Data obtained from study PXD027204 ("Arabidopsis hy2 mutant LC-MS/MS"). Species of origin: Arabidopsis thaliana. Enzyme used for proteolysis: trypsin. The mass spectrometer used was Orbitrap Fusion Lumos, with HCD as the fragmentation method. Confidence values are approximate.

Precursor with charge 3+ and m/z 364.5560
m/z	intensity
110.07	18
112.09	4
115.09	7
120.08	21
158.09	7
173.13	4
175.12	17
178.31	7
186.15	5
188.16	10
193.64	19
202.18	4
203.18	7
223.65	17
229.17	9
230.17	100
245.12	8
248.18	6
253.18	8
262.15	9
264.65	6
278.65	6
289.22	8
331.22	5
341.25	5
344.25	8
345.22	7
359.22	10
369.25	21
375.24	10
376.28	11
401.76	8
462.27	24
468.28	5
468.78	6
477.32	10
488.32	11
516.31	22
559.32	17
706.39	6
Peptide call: (tmt)-RFPSISR
Match probability: 50%
Other possibilities: (tmt)-RFPSLSR - 50%
These differ only by I and L, which have the same mass.
Fragment ions (best match): 230.17 is tag ion; 462.27 is y4+; 516.31 is b2-NH3+; 120.08 is immonium F; 193.64 is b1++; 175.12 is y1+; 559.32 is y5+; 359.22 is b4++; 375.24 is y3+; 262.15 is y2+; 245.12 is y2-NH3+; 158.09 is y1-NH3+; 706.39 is y6+; 112.09 is immonium R-NH3